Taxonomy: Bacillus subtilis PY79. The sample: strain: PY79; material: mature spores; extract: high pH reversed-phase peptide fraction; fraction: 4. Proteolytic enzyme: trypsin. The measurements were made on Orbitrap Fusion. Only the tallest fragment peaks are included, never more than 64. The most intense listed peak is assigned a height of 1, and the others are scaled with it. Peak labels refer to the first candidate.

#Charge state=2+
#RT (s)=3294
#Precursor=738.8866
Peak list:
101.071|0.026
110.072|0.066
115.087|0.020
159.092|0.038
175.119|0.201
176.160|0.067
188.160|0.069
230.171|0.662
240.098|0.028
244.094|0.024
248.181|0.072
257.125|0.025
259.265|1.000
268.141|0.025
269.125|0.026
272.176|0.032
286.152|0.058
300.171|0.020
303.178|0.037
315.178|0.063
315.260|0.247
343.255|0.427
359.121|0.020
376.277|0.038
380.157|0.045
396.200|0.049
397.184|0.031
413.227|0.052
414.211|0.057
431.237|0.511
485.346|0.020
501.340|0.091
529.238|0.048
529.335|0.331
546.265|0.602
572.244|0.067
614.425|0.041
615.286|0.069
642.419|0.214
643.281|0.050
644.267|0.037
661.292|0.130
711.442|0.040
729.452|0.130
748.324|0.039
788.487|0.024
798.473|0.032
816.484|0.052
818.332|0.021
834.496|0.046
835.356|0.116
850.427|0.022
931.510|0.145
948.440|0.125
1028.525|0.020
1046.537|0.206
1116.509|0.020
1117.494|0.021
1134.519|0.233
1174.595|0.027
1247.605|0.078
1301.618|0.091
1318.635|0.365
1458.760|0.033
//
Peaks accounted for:
- imm(Q), 101.071
- imm(W), 159.092
- y1, 175.119
- cleaved tag, 230.171
- internal-DQ, 244.094
- internal-QQ, 257.125
- internal-WL-CO, 272.176
- y2-NH3, 286.152
- internal-WL, 300.171
- y2, 303.178
- a1, 315.260
- b1, 343.255
- internal-N(deam)DQ, 359.121
- y3-H2O, 413.227
- y3-NH3, 414.211
- y3, 431.237
- a2, 501.340
- y4-NH3, 529.238
- b2, 529.335
- y4, 546.265
- a3, 614.425
- b3, 642.419
- y5-H2O, 643.281
- y5-NH3, 644.267
- y5, 661.292
- b4-H2O, 711.442
- b4, 729.452
- y6, 748.324
- a5, 788.487
- b5-H2O, 798.473
- b5, 816.484
- y7-NH3, 818.332
- y7, 835.356
- b6, 931.510
- y8, 948.440
- b7-H2O, 1028.525
- b7, 1046.537
- y9-H2O, 1116.509
- y9-NH3, 1117.494
- y9, 1134.519
- b8, 1174.595
Sequence: (tmt)-LWLSSN(deam)DQQR
Conf.: 0.99
PTMs: a TMT 6/10/11-plex tag on the N-terminus and deamidation on N6
Molecular formula: C61[13C]4H102N17[15N]O21
Calculated monoisotopic mass: 1475.7571 Da
Cleavages seen: 9 of 9
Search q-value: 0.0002
Species: Bacillus subtilis
Observed mass: 1475.759 Da
Stretches of unproven order: none